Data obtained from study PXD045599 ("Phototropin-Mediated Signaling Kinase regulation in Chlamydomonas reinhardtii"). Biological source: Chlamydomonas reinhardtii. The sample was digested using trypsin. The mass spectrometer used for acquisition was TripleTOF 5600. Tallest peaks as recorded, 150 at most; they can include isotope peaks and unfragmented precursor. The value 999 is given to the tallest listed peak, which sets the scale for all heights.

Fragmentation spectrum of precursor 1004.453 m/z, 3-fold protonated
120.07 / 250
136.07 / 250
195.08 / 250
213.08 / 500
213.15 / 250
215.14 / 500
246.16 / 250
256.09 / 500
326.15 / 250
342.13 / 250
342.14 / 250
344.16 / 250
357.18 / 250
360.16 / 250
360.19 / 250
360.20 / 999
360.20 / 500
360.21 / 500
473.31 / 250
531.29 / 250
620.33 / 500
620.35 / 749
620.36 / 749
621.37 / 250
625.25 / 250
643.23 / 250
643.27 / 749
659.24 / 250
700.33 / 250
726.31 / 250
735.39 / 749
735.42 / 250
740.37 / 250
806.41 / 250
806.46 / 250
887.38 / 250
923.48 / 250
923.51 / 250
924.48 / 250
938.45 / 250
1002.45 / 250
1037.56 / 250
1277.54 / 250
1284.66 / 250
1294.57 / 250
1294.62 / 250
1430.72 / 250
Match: VLM(ox)PDEWDPALM(ox)GDDEDDEADFINAR
Match probability: 60%
Not ruled out: something unlisted (confidence 40%)
Neutral mass: 3010.337 Da
Ions assigned: 360.20 (b3), 620.35 (y5), 735.39 (y6), 246.16 (y2), 342.13 (internal PDE), 643.23 (internal PDEWD), 806.41 (y7), 1277.54 (y11-NH3), 1294.57 (y11)